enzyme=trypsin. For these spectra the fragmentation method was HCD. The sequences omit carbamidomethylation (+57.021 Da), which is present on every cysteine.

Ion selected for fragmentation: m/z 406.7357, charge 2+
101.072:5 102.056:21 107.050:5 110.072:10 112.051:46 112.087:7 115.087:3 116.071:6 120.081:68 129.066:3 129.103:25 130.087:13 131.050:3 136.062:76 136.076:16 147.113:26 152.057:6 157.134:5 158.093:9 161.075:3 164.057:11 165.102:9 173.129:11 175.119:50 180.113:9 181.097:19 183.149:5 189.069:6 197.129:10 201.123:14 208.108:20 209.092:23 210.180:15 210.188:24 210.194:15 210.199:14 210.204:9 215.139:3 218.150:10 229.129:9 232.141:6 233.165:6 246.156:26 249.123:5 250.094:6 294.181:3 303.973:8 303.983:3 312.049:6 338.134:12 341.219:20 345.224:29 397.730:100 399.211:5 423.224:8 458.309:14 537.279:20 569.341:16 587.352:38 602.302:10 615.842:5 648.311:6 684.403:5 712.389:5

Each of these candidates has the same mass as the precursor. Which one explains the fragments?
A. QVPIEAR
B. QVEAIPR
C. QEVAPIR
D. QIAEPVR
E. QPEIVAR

E; QPEIVAR. The number of matched b and y ions is 3 for A, 2 for B, 2 for C, 2 for D and 7 for E.

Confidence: firm, 99%
Annotated peaks:
| m/z | ion |
|---|---|
| 397.730 | prec-H2O++ |
| 175.119 | y1 |
| 587.352 | y5 |
| 345.224 | y3 |
| 246.156 | y2 |
| 209.092 | b2-NH3 |
| 102.056 | E immonium |
| 208.108 | b2-H2O |
| 569.341 | y5-H2O |
| 458.309 | y4 |
| 338.134 | b3-NH3 |
| 158.093 | y1-NH3 |
| 229.129 | y2-NH3 |
| 112.087 | R-NH3 immonium |
| 101.072 | a1 |
| 684.403 | y6 |
| 294.181 | y5++ |